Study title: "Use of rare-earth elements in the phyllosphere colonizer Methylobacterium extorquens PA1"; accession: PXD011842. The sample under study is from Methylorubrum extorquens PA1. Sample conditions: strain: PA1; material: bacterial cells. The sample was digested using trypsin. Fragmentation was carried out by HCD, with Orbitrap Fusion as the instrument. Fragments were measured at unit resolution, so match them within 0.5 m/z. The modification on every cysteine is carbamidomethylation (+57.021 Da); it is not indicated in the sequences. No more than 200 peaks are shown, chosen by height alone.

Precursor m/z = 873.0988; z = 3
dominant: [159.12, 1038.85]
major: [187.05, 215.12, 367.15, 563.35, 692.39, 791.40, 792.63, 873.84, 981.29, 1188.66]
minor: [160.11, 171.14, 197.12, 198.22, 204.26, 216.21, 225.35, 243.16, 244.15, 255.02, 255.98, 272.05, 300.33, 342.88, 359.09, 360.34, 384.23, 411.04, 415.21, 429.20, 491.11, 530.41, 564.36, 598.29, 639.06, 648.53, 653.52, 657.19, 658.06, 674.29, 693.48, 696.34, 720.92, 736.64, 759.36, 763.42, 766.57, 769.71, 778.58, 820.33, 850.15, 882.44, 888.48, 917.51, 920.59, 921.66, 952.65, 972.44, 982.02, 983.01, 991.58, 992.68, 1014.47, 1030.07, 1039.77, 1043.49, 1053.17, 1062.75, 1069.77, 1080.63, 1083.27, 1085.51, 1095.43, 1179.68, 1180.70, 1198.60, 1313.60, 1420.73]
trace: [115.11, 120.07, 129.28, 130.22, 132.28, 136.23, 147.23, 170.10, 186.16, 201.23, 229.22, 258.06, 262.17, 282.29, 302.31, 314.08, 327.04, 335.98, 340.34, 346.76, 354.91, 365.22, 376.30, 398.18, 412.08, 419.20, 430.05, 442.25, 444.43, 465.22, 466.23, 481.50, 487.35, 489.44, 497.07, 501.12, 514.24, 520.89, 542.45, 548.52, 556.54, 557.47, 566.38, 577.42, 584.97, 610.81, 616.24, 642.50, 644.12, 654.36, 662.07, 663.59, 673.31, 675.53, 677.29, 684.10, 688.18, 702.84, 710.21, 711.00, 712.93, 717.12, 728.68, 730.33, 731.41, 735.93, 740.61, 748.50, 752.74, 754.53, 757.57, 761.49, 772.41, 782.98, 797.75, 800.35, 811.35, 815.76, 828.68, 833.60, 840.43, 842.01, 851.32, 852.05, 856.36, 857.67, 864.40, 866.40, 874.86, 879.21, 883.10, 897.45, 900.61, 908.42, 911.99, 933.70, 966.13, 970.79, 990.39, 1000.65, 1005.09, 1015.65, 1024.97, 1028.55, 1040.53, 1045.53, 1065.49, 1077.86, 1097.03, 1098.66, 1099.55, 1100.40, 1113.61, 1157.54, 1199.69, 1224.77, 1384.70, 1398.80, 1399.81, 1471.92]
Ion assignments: 147.23 = y1 +K; 204.26 = y2 +G; 367.15 = y3 +Y; 466.23 = y4 +V; 563.35 = y5 +P; 692.39 = y6 +E; 791.40 = y7 +V; 920.59 = y8 +E; 991.58 = y9 +A; 1420.73 = y14; 952.65 = y18²⁺; 981.29 = y19²⁺ +G; 1038.85 = y20²⁺ +D; 792.63 = y22³⁺ +WL; 243.16 = b2 +EI; 429.20 = b3 +W; 1098.66 = b9; 720.92 = b13²⁺; 778.58 = b14²⁺ +D; 186.16 = y2-H2O; 1045.53 = y10-NH3; 696.34 = b6-H2O; 215.12 = a2; 136.23 = Y immonium; 159.12 = W immonium; 430.05 = b3 isotope; 564.36 = y5 isotope; 693.48 = y6 isotope; 921.66 = y8 isotope
Proposed sequence: EIWLDGERVVGGEDAAEVEPVYGK - 0.99
Theoretical neutral mass: 2616.2708 Da; Precursor error: +1.5 ppm; Bonds covered: 18 of 23; Organism: Methylorubrum extorquens; Measured neutral mass: 2616.275 Da